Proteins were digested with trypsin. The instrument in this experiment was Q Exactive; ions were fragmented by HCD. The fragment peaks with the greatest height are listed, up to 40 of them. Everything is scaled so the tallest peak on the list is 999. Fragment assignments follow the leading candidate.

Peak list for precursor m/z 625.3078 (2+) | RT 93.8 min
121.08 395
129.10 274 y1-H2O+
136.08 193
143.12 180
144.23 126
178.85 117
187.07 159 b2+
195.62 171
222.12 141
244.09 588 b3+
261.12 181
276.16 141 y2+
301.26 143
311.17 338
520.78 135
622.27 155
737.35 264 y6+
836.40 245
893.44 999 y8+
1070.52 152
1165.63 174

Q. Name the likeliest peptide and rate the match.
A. {"ADGLGVSTC[Carbamidomethyl]IEK": "99%"}

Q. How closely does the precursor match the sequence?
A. Error in ppm: -0.8 (calculated m/z 625.3083).

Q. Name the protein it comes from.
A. 3-oxoacyl-[acyl-carrier-protein] synthase I, chloroplastic (LOC112281478, A9TC15), residues 332 to 343.

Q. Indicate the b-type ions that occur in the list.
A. b2 and b3.

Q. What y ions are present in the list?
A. y2, y6 and y8.